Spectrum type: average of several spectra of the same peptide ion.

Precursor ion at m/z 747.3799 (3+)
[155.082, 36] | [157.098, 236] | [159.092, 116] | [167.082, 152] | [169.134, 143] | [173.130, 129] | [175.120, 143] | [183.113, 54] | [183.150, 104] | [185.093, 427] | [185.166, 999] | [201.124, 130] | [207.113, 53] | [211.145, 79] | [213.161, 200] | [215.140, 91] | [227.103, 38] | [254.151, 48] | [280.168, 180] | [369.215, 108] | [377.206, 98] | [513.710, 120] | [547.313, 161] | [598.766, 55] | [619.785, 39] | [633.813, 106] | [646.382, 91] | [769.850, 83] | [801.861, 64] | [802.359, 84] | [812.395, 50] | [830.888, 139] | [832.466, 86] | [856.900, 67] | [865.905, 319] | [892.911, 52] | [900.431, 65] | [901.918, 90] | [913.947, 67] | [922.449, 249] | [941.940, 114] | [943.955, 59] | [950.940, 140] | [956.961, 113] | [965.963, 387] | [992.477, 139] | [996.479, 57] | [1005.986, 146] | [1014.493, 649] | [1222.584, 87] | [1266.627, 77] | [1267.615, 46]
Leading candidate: VIPSIAYTEPEVAWVGLTEK, carrying a potassium ion in place of a proton (+37.956 Da) at an undetermined site
Confidence: 0.90
Alternative assignments: n/a
Source protein: Dihydrolipoyl dehydrogenase (lpdA, P0A9P0)
Peak annotations:
* 157.098 = internal VG
* 159.092 = W immonium
* 167.082 = internal PS-H2O
* 173.130 = internal SI-CO
* 183.113 = internal SI-H2O
* 183.150 = internal IP-CO
* 185.093 = internal PS
* 185.166 = a2
* 201.124 = internal SI
* 211.145 = internal IP
* 213.161 = b2
* 215.140 = internal LT
* 227.103 = internal EP
* 369.215 = internal PSIA
* 377.206 = y3
* 547.313 = y5
* 633.813 = y11^2
* 646.382 = y6
* 832.466 = y7
* 856.900 = y15-H2O^2
* 865.905 = y15^2
* 913.947 = y16-NH3^2
* 922.449 = y16^2
* 956.961 = y17-H2O^2
* 965.963 = y17^2
* 1005.986 = y18-NH3^2
* 1014.493 = y18^2
* 1266.627 = y11
* 1267.615 = y11+i

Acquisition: The sample is from Escherichia coli. The peptide ions were fragmented by HCD.